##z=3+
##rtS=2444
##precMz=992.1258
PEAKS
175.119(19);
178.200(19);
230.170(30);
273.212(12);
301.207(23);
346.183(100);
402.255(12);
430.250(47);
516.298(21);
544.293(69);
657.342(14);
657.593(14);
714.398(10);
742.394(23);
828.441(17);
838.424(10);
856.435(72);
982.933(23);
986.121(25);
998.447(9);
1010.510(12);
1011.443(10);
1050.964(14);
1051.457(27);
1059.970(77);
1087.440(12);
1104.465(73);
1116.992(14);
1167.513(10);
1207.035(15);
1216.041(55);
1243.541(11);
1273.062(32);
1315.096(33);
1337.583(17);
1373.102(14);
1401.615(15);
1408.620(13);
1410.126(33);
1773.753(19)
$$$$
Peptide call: [TMT6plex]-AENPTNPGPGGSGYWRPGNSGSGSDGNR (confidence 0.90)
PTMs: a TMT 6/10/11-plex tag on the N-terminus; Formula: C120[13C]4H185N40[15N]O45; Calculated mass: 2973.3553 Da; Backbone bonds with an ion: 11 of 27; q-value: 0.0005; Measured neutral mass: 2973.356 Da; Order not fixed by the main ion series: P9-R16, P17-D25, G26-N27
Peaks accounted for:
175.119	y1
230.170	tag ion
273.212	a1
301.207	b1
346.183	y3
402.255	a2
430.250	b2
516.298	a3
544.293	b3
714.398	a5
742.394	b5
828.441	a6
838.424	b6-H2O
856.435	b6
982.933	y20^2
986.121	parent-H2O^3
1010.510	b8
1011.443	y21^2
1050.964	y22-H2O^2
1051.457	y22-NH3^2
1059.970	y22^2
1087.440	y12-NH3
1104.465	y12
1116.992	y23^2
1167.513	y24^2
1207.035	y25-H2O^2
1216.041	y25^2
1243.541	y13-NH3
1273.062	y26^2
1315.096	b25^2
1337.583	y27^2

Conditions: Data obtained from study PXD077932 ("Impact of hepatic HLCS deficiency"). Sample source (organism): Mus musculus. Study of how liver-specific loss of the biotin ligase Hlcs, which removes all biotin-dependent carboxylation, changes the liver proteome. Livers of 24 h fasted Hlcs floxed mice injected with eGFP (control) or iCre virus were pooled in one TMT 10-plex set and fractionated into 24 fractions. Experimental condition: run type: fraction series; material: liver; genotype: Hlcs floxed; time: 24 h fasted; tmt mix: eGFP-injected control and iCre-injected Hlcs liver knockout; fraction: 22. Proteins were proteolysed with trypsin. How were the spectra acquired? On Orbitrap Fusion Lumos, using HCD.